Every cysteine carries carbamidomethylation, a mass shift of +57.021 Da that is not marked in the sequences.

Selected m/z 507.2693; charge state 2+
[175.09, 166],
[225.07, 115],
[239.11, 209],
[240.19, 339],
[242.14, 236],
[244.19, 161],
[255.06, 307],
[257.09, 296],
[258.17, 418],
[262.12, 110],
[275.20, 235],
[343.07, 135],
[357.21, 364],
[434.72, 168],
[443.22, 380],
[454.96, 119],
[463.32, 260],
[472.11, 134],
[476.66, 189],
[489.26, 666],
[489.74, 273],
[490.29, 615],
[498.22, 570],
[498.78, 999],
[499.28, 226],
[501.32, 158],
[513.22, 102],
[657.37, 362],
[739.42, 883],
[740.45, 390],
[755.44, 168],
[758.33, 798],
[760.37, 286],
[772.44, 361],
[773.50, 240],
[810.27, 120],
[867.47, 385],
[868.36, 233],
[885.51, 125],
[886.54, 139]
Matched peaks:
225.07: b2-NH3+
242.14: b2+
257.09: y2-H2O+ or b4++
258.17: y2-NH3+
275.20: y2+
357.21: b3+
498.22: parent-H2O++
501.32: y4+
513.22: b4+
657.37: y5+
739.42: b6+
740.45: b6+ 13C
755.44: y6-NH3+
772.44: y6+
867.47: b7+
868.36: b7+ 13C
Best match: IQDRPEQK (98%)
Mods: none; Molecular formula: C42H72N14O15; Theoretical neutral mass: 1012.5302 Da; Intensity explained: 42%; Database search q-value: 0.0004; Protein match: LOV domain-containing protein (AB1Y20_009768, A0AB34K2J2); Protein's organism: Prymnesium parvum; Order not shown by the fragments: I1-Q2, P5-E6

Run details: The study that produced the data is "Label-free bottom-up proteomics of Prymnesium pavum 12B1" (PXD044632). The specimen is from Prymnesium parvum. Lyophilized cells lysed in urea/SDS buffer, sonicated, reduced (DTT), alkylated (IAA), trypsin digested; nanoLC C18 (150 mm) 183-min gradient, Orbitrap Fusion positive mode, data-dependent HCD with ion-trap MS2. Digested with trypsin. MS/MS on Orbitrap Fusion, fragmentation by CID. Fragment m/z values are accurate only to about 0.5.